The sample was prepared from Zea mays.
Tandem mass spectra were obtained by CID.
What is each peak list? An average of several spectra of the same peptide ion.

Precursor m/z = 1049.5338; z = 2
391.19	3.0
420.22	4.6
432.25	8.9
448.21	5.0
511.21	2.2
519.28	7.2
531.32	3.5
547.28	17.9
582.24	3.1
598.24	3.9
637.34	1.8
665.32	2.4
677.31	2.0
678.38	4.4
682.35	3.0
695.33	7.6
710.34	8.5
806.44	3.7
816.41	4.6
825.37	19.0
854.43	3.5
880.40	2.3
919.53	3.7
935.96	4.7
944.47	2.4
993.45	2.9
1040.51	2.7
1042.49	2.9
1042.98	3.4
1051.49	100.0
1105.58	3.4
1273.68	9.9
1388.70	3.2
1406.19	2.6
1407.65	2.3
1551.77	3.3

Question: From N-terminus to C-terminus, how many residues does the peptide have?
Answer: Number of residues: 20.

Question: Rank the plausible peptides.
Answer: AGVYGVYDPAGELQFVGISR
Estimated confidence: 0.99

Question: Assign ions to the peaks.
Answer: 391.19 b4, 420.22 a5, 432.25 y4, 448.21 b5, 519.28 a6, 531.32 y5, 547.28 b6, 637.34 y12++, 678.38 y6, 682.35 a7, 710.34 b7, 806.44 y7, 825.37 b8, 854.43 y16++, 919.53 y8, 935.96 y17++, 993.45 b10, 1040.51 prec-H2O++, 1105.58 y10, 1273.68 y12, 1388.70 y13, 1551.77 y14

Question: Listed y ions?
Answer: y4, y5, y6, y7, y8, y10, y12, y13, y14, y16 and y17.